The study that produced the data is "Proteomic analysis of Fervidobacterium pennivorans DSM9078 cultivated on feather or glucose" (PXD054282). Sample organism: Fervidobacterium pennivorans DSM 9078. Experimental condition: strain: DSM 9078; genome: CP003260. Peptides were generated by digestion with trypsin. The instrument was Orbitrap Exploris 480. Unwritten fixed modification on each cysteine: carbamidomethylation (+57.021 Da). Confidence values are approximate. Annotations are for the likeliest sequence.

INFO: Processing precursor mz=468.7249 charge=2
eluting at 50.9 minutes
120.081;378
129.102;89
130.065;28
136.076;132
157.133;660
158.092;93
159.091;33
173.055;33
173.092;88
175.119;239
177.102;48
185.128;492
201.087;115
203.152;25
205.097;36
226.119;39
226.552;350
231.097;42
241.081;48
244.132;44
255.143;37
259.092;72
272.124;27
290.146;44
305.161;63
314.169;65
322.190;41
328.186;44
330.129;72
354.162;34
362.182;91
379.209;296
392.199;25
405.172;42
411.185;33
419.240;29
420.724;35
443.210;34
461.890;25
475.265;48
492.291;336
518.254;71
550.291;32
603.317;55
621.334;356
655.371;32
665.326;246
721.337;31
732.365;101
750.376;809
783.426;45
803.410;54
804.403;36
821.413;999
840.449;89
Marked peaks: 120.08 -> imm(F), 173.06 -> b2+, 244.13 -> a3+, 272.12 -> b3+, 290.15 -> y2+, 405.17 -> y3+, 518.25 -> y4+, 665.33 -> y5+, 803.41 -> b7+, 821.41 -> y7+
Peptide candidates:
1. DGVFLDRD	99%
PTMs: none
Calculated monoisotopic mass: 935.4349 Da
Mass error: +0.4 ppm
Intensity explained: 26%
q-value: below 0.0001
Order not fixed by the main ion series: none